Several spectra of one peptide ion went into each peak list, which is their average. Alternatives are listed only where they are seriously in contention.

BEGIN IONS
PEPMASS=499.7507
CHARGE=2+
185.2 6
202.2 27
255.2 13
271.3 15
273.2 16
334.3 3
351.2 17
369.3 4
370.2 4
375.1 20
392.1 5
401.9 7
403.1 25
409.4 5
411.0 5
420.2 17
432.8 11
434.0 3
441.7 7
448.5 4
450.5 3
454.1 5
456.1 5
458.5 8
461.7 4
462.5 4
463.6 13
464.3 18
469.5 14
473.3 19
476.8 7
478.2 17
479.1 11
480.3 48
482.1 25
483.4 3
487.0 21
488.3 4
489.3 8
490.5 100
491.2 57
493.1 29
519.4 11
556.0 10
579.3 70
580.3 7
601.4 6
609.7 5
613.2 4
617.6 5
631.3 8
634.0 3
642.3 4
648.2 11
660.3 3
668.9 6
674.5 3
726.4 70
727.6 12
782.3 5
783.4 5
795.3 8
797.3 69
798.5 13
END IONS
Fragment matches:
351.2 y3 +FGK
480.3 y4 +E
579.3 y5 +V
726.4 y6 +F
797.3 y7 +A
202.2 b2 +SN
273.2 b3 +A
420.2 b4 +F
519.4 b5 +V
648.2 b6 +E
795.3 b7 +F
185.2 b2-NH3
255.2 b3-H2O
403.1 b4-NH3
631.3 b6-NH3
490.5 parent-H2O 2+
580.3 y5 M+1
727.6 y6 M+1
Call: SNAFVEFGK - firm
Molecular formula: C46H67N11O14
Monoisotopic mass: 997.4869 Da
From protein: Probable ubiquitin carboxyl-terminal hydrolase 2 (ubp2, Q9P3U0)
Residues: 937-945
Organism: Schizosaccharomyces pombe
Order not shown by the fragments: S1-N2, G8-K9

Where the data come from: The analysed material came from Schizosaccharomyces pombe. Note that fragmentation was by CID. Fragment tolerance: 0.5 m/z.